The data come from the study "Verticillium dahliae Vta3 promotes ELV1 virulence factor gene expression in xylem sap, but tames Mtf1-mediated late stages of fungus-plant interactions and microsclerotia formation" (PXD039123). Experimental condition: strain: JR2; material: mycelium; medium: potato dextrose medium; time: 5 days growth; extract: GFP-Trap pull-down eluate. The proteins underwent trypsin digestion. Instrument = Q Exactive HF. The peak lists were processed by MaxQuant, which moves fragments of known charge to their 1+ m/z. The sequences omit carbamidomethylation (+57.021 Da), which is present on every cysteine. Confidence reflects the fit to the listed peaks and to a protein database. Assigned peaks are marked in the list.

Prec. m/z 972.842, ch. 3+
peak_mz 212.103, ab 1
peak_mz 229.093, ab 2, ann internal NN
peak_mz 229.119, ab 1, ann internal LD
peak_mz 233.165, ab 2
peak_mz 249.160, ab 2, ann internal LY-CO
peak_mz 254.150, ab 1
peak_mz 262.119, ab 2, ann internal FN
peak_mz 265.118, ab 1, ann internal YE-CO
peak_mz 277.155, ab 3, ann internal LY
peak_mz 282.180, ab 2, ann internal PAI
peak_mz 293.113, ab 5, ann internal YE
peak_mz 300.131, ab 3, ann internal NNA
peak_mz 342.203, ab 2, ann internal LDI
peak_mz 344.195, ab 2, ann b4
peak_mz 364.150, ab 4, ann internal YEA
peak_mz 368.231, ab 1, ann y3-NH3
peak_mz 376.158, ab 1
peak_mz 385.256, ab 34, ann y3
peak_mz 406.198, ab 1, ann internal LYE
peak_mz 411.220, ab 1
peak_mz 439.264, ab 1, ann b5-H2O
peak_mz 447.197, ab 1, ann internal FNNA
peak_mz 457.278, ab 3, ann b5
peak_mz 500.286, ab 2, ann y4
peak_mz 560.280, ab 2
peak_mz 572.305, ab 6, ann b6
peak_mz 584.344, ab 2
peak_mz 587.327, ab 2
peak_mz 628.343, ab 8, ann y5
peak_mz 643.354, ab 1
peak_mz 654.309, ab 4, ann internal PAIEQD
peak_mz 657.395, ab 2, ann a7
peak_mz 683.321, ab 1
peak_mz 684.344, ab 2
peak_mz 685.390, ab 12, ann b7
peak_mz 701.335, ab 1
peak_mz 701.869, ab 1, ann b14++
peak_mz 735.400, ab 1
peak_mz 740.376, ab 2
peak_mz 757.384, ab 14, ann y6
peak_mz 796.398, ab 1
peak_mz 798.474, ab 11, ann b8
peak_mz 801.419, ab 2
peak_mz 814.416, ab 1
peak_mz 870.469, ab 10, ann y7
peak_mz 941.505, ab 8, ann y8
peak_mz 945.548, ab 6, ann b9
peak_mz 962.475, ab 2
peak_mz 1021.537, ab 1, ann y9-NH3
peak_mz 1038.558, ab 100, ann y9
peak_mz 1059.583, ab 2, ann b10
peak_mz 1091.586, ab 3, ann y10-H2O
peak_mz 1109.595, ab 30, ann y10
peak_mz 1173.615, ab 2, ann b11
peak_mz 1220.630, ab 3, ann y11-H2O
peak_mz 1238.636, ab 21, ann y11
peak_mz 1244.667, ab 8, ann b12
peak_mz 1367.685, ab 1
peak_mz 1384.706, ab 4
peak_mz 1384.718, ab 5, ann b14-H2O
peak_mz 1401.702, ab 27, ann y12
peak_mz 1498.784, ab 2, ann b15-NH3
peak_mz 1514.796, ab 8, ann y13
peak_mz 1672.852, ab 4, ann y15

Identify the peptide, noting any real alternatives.
TGGKLDILFNNAGTLYEAPAIEQDPIR, 99%

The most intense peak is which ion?
You are looking at y9 at m/z 1038.558, which corresponds to the last 9 residues (PAIEQDPIR), charge 1+.